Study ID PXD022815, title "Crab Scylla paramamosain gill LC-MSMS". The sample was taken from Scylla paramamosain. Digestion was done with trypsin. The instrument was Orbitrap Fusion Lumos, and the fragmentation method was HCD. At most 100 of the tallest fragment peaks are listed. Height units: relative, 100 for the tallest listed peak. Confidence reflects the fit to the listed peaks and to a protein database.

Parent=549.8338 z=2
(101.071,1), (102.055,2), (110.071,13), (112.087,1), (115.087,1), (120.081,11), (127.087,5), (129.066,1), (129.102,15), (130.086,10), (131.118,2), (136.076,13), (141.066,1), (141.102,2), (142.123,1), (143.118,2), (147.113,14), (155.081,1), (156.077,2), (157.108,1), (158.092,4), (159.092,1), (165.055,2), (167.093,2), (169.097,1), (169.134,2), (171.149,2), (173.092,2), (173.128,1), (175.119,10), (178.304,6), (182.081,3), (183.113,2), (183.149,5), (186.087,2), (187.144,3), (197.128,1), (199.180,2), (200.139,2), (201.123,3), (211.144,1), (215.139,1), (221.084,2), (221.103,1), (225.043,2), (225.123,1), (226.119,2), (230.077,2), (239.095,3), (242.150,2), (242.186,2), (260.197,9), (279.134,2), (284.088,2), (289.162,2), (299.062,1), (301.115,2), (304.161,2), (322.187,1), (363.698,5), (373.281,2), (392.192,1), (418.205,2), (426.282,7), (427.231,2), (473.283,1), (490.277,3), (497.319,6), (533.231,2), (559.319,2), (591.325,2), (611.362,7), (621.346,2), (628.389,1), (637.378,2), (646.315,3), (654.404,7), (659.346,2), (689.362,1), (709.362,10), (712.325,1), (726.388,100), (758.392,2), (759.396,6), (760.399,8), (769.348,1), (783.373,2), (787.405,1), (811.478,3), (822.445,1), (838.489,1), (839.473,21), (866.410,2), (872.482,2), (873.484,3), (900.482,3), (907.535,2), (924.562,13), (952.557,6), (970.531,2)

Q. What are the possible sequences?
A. RVGIANDILK, 0.99

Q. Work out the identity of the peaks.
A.
  112.09 imm. R-NH3
  129.10 y1-H2O
  130.09 y1-NH3
  147.11 y1
  158.09 internal-AN-CO
  186.09 internal-AN
  230.08 internal-ND
  242.15 internal-GIA
  242.19 y2-H2O
  260.20 y2
  301.12 internal-AND
  363.70 b7²⁺
  373.28 y3
  426.28 b4
  497.32 b5
  611.36 b6
  709.36 b7-NH3
  726.39 b7
  811.48 a8
  822.45 b8-NH3
  839.47 b8
  924.56 a9
  952.56 b9